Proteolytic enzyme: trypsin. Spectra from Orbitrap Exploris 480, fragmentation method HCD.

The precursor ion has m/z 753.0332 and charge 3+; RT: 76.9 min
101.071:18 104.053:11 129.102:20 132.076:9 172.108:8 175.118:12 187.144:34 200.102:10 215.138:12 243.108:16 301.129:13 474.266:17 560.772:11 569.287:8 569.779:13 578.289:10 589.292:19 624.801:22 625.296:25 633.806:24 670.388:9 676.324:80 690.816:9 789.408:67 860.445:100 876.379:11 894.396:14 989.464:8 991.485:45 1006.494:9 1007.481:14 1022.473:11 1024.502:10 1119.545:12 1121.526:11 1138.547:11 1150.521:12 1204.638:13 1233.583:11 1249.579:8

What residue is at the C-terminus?
Arginine [R].

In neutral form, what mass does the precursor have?
The expression (m/z − 1.00728) × 3 evaluates to 2256.078 Da.

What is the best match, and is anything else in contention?
1) QAADLHSSTINQMAISDVAER - very strong

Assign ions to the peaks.
101.071 -> a1, 104.053 -> imm. M, 172.108 -> a2, 175.118 -> y1, 187.144 -> int TI-CO, 200.102 -> b2, 215.138 -> int TI, 243.108 -> int NQ, 474.266 -> y4, 560.772 -> b11-H2O(2+), 569.779 -> b11(2+), 589.292 -> y5, 624.801 -> b12-H2O(2+), 625.296 -> b12-NH3(2+), 633.806 -> b12(2+), 676.324 -> y6, 690.816 -> b13-NH3(2+), 789.408 -> y7, 860.445 -> y8, 894.396 -> b9-NH3, 991.485 -> y9, 1006.494 -> b10-H2O, 1007.481 -> b10-NH3, 1024.502 -> b10, 1119.545 -> y10, 1121.526 -> b11-NH3, 1138.547 -> b11, 1233.583 -> y11, 1249.579 -> b12-NH3

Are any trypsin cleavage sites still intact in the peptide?
Missed sites: 0.

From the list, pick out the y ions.
y1, y4, y5, y6, y7, y8, y9, y10 and y11.

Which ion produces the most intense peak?
m/z 860.445: y8, the last 8 residues (AISDVAER), charge 1+.

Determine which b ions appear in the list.
b2, b10, b11 and b12.